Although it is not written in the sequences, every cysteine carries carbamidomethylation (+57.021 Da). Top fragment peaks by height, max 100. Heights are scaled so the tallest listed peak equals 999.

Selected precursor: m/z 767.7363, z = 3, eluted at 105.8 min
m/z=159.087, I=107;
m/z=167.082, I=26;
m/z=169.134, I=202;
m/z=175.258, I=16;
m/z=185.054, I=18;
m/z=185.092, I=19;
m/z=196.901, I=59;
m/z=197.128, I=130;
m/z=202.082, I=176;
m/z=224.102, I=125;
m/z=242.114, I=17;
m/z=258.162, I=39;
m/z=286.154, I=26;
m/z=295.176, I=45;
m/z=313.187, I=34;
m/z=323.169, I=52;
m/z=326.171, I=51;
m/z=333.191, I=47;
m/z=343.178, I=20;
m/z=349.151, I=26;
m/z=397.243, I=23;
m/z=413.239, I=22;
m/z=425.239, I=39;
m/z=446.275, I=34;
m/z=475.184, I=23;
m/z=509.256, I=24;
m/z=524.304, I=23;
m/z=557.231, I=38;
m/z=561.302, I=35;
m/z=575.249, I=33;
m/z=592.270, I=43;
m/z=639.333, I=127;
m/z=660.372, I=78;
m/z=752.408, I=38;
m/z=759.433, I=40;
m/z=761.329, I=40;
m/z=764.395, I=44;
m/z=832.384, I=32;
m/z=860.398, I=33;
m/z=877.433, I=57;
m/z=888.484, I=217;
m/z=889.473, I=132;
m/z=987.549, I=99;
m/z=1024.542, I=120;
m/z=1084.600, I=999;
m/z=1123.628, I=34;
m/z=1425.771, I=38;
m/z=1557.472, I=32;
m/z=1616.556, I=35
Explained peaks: 1084.600 y9, 888.484 y7, 169.134 int VP-28, 202.082 b2, 197.128 int VP, 639.333 int PVEVVD, 224.102 int GPS-18, 987.549 y8, 660.372 y5, 877.433 b8, 326.171 int PVE, 333.191 y2, 592.270 b6, 761.329 b7-17, 759.433 y6, 425.239 int VPVE, 258.162 int VW-28, 561.302 y4, 446.275 y3, 575.249 b6-17, 860.398 b8-17, 286.154 int VW, 349.151 b3, 167.082 int PS-18, 524.304 int PVEVV, 343.178 int GVW, 185.092 int PS, 185.054 b2-17, 242.114 int GPS
Putative peptide: SNFSGVWVGPSVPVEVVDLWK (0.99)
Modified residues: none | Molecular formula: C109H161N25O30 | Precursor mass error: +1.3 ppm | Cleavages seen: 12 of 20 | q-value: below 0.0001 | Organism: Sordaria macrospora | Residues whose order the peaks leave open: S1-N2, S4-V6, W7-V8, G9-V12, W20-K21

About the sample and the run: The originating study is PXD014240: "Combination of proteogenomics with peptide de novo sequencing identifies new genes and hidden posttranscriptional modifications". Organism(s): Sordaria macrospora. Experimental condition: strain: R19027 (wild type); genotype: wild type; genome: PRJNA391581; material: mycelium; time: 7 days; medium: BMM liquid medium; method: trypsin digestion, pH 8. Peptides were generated by digestion with trypsin.